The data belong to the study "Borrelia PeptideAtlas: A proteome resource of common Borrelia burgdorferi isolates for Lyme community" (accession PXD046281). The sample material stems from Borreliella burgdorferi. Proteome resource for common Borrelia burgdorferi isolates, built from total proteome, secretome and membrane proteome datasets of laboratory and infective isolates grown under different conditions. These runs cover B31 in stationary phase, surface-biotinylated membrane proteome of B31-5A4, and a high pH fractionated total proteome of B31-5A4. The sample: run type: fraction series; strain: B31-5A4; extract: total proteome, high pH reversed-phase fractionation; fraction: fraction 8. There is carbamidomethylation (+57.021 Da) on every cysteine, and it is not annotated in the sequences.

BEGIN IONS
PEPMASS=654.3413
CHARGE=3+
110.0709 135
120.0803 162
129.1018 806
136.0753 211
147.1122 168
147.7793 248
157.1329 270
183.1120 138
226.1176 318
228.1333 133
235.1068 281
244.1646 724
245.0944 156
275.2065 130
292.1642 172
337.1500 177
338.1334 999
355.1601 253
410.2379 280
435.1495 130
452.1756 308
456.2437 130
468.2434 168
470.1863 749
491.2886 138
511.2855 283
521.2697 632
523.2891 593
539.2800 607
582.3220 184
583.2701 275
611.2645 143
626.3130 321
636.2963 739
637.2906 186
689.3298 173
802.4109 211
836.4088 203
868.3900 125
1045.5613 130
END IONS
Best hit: unknown